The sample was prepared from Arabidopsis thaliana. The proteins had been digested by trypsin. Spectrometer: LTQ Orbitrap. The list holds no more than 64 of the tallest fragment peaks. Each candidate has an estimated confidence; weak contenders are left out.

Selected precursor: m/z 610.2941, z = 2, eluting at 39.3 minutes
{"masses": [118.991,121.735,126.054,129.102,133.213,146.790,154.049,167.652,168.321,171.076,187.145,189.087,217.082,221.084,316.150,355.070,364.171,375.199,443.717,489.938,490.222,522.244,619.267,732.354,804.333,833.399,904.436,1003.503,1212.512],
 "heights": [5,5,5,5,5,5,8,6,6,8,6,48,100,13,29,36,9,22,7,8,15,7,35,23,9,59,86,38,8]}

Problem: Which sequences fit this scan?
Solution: SEVATIEDGGNK (confidence 0.99)

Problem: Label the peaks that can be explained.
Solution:
m/z 217.082: b2
m/z 904.436: y9
m/z 833.399: y8
m/z 189.087: a2
m/z 1003.503: y10
m/z 619.267: y6
m/z 316.150: b3
m/z 732.354: y7
m/z 375.199: y4
m/z 490.222: y5
m/z 443.717: y9-H2O²⁺
m/z 129.102: y1-H2O

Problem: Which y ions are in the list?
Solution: y4, y5, y6, y7, y8, y9 and y10.